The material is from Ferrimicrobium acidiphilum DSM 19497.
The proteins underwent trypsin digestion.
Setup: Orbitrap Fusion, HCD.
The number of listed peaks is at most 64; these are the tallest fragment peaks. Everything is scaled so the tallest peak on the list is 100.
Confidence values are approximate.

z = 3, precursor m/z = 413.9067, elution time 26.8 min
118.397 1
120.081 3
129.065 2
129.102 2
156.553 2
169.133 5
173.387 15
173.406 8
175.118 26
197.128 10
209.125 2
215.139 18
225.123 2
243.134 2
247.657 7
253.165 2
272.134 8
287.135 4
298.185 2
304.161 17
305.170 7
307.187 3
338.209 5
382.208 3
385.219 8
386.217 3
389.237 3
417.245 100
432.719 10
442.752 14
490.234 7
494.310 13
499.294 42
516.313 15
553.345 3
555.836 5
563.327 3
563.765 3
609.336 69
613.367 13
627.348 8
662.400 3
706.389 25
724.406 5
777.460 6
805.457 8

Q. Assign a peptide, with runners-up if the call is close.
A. EILRDPVIQ[Deamidated]R
Confidence: 99%

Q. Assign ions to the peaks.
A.
y1 175.118
y2 304.161
y3 417.245
y3^2 209.125
y4 516.313
y5 613.367
y5^2 307.187
y7^2 442.752
y8^2 499.294
y9^2 555.836
b2 243.134
b5 627.348
b6 724.406
y2-17 287.135
b2-18 225.123
b3-18 338.209
b4-18 494.310
b4-18^2 247.657
b5-18 609.336
b5-18^2 305.170
b6-18 706.389
b7-18 805.457
a2 215.139
int PV-28 169.133
int PV 197.128
int RD 272.134
int LRD 385.219

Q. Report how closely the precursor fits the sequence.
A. 0.0 ppm, based on a calculated m/z of 413.9067.

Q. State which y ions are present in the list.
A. y1, y2, y3, y4, y5, y7, y8 and y9.